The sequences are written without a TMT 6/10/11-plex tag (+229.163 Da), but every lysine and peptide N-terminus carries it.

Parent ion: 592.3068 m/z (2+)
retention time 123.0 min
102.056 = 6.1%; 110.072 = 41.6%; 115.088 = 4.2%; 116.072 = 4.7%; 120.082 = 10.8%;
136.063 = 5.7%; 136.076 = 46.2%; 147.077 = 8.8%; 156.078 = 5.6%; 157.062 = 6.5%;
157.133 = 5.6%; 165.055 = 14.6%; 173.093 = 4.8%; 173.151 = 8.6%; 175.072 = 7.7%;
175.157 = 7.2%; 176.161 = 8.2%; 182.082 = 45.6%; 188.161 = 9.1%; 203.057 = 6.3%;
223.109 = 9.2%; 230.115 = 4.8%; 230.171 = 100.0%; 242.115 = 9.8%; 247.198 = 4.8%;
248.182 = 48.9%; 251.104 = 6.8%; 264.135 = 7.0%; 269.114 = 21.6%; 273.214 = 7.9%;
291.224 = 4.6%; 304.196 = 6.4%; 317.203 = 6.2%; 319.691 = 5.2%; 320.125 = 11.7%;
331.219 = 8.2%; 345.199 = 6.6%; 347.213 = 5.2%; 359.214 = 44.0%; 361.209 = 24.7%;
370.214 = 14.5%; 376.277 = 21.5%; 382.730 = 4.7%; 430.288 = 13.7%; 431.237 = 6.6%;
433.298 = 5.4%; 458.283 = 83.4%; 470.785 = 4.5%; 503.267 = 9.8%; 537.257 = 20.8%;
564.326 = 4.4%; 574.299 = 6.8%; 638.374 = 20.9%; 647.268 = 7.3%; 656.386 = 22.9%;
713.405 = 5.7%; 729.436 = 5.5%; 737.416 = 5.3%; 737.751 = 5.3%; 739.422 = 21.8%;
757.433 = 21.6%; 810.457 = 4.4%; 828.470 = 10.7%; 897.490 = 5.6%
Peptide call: EVPTTASSY
Est. probability: 99%
Modified residues: only the fixed ones | Elemental formula: C49[13C]4H83N10[15N]O19 | Error: +1.6 ppm | Intensity explained: 55% | Bond coverage: 7 of 8 | Species: Homo sapiens | Precursor neutral mass: 1182.599 Da | Cleavage: one end was not made by the enzyme | Residues whose order the peaks leave open: P3-T4
Ion assignments: y1 = 182.082, y2 = 269.114, b1 = 359.214, b2 = 458.283, b4 = 656.386, b5 = 757.433, b6 = 828.470, y2-H2O = 251.104, b4-H2O = 638.374, b5-H2O = 739.422, b6-H2O = 810.457, b7-H2O = 897.490, a1 = 331.219, a2 = 430.288, a5 = 729.436, internal SS-CO = 147.077, internal SS-H2O = 157.062, internal TA = 173.093, internal SS = 175.072, immonium E = 102.056, immonium Y = 136.076, whole tag = 230.171

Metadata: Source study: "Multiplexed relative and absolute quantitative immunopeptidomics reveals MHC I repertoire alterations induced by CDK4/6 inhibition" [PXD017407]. Taxon: Homo sapiens. Experimental condition: strain: SK-MEL-28; material: cultured cells; extract: MHC class I immunoprecipitated peptides. enzyme=trypsin. Fragmentation was carried out by HCD, with Q Exactive HF as the instrument.